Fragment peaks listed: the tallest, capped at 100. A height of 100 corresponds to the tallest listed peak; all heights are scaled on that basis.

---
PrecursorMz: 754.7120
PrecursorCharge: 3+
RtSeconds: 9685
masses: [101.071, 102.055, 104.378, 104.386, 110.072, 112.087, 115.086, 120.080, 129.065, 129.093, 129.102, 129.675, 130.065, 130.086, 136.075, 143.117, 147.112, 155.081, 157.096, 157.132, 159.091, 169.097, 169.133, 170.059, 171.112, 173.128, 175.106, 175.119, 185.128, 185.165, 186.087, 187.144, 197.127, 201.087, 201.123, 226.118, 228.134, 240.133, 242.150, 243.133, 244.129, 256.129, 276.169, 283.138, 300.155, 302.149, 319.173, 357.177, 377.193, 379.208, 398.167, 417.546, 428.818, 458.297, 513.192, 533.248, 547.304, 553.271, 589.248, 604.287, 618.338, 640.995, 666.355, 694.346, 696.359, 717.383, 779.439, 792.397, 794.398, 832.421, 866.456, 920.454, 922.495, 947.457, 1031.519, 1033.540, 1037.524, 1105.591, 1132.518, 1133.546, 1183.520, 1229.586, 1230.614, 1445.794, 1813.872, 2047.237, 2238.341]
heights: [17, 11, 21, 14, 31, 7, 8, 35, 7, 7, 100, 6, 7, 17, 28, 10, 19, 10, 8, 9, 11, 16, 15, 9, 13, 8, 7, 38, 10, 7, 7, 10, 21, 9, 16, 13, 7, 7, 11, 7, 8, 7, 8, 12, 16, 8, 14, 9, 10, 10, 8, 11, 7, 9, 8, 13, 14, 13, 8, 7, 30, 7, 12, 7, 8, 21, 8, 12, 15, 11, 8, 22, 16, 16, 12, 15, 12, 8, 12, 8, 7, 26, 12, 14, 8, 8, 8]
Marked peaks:
ion	m/z
y1 +R	175.119
y3 +MA	377.193
y5 +AV	547.304
y6 +A	618.338
y8 +DV	832.421
y9 +D	947.457
y12 +PGQ	1229.586
b2 +IQ	242.150
b3 +H	379.208
b7	792.397
b9 +AG	920.454
b10 +L	1033.540
PGQ internal	283.138
DVAA internal	357.177
PGQD internal	398.167
PGQDD internal	513.192
imm(Q)	101.071
imm(E)	102.055
imm(H)	110.072
imm(R-NH3)	112.087
Sequences that fit:
#1 IQHLGNEAGLPGQDDVAAVMAR [0.99]
Mods: none | Calculated mass: 2261.1223 Da | Precursor mass error: -3.6 ppm | Backbone bonds with an ion: 11 of 21 | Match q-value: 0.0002 | Neutral mass: 2261.114 Da | Residues whose order the peaks leave open: I1-Q2, L4-E7, A8-G9, P11-Q13, D15-V16, A18-V19, M20-A21

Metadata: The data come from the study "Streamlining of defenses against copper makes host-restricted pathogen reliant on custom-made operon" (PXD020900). Biological source: Bordetella bronchiseptica. Sample conditions: material: cells; medium: Stainer-Scholte medium. Protein cleavage by trypsin. The mass spectrometer was Q Exactive.